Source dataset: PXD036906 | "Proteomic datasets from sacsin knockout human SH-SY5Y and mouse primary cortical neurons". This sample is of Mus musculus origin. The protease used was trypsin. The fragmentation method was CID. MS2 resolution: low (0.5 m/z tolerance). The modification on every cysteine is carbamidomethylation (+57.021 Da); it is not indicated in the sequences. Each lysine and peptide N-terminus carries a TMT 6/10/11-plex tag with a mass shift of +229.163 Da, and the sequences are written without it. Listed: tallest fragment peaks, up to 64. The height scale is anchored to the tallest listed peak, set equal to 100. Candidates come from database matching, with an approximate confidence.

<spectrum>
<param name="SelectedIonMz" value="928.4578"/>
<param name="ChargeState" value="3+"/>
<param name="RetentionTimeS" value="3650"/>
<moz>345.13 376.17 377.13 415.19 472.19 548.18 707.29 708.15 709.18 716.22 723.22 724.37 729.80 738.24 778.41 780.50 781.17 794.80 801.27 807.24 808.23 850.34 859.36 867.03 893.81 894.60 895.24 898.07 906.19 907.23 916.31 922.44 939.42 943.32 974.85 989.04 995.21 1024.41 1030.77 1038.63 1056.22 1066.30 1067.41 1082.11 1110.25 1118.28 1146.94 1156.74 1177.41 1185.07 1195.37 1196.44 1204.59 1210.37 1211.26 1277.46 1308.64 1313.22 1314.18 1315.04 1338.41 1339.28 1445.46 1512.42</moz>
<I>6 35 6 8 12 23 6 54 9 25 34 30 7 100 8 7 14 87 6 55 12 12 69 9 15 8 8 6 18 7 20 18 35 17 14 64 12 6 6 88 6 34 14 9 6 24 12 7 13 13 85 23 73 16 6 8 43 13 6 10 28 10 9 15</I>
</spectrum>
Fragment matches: 376.17: y1 +K, 548.18: y3 +GD, 708.15: y4 +C, 807.24: y5 +V, 906.19: y6 +V, 1066.30: y7 +C, 1195.37: y8 +E, 1308.64: y9 +I, 1445.46: y10 +H, 895.24: y13^2 +SQQ, 1030.77: y16^2 +SGQ, 1185.07: y20^2, 415.19: b2 +GQ, 472.19: b3 +G, 723.22: b6 +PPG, 995.21: b9 +SGQ, 1210.37: b11 +SQ, 1338.41: b12 +Q, 738.24: b13^2 +H, 794.80: b14^2 +I, 859.36: b15^2 +E, 939.42: b16^2 +C, 989.04: b17^2 +V, 1038.63: b18^2 +V, 1118.28: b19^2 +C, 1146.94: b20^2 +G, 1204.59: b21^2 +D, 1177.41: y8-18, 778.41: y11-18^2, 850.34: b15-18^2 or b8-17, 922.44: precursor-18^3, 377.13: y1 iso1, 709.18: y4 iso1, 808.23: y5 iso1, 907.23: y6 iso1, 1067.41: y7 iso1, 1196.44: y8 iso1, 1211.26: b11 iso1, 1339.28: b12 iso1
Shortlist:
1) GQGPPGSGQSQQHIECVVCGDK (near certain, 99%)
PTMs: only the fixed ones
Theoretical neutral mass: 2782.3532 Da
Precursor error: -0.6 ppm
Protein match: COUP transcription factor 1 (Nr2f1, Q60632)
Residues: 70-91
Organism: Mus musculus
Precursor neutral mass: 2782.352 Da
Stretches of unproven order: G1-Q2, P4-G6, S7-Q9, S10-Q11